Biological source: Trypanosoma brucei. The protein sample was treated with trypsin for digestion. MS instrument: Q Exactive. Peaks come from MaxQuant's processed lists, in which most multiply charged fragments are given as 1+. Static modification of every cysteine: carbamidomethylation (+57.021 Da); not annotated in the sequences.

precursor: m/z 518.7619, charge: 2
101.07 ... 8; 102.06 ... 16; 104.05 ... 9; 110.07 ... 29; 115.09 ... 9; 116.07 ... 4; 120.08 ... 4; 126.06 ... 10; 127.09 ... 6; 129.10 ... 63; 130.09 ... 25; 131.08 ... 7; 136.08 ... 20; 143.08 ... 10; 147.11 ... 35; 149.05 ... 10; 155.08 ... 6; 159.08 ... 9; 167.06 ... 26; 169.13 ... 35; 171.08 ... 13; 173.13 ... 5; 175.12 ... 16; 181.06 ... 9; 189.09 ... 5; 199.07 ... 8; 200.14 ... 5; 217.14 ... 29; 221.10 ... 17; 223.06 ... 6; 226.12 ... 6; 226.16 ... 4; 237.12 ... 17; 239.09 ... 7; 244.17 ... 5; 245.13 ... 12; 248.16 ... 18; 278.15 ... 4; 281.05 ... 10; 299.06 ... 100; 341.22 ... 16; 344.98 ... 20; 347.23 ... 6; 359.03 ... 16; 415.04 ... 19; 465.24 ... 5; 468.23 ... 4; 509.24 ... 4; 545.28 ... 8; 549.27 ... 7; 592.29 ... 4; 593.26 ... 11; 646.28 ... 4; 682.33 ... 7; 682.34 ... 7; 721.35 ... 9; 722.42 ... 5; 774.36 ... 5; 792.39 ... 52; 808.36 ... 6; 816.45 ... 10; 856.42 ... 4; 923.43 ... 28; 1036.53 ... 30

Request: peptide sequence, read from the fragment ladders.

The precursor at m/z 518.7619 with charge 2+ has a neutral mass of 1035.509 Da.

From a start of water plus a proton (19.018), the y ions read from the C-terminal end:
y1 147.11: +128.09 = K
y2 278.15: +131.04 = M
y(n) 593.26: +315.11 = a gap, perhaps E + W
y(n) 721.35: +128.09 = K
y(n) 792.39: +71.04 = A
y(n) 923.43: +131.04 = M
Gap between the last y ion and the whole peptide (MH+): 113.09 = L/I

From these steps alone: LMAK<315.11>MK. Mass does not tell L from I, so L stands for either.

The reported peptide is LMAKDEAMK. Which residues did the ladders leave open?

DEA weighs 315.107, for the gap of 315.11.
Calculated mass 1035.509 Da; observed 1035.509 Da.

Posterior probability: 99%
Peaks accounted for:
* 147.11 = y1
* 278.15 = y2
* 593.26 = y5
* 721.35 = y6
* 792.39 = y7
* 923.43 = y8
* 245.13 = b2
* 129.10 = y1-18
* 130.09 = y1-17
* 217.14 = a2
* 102.06 = E immonium
* 104.05 = M immonium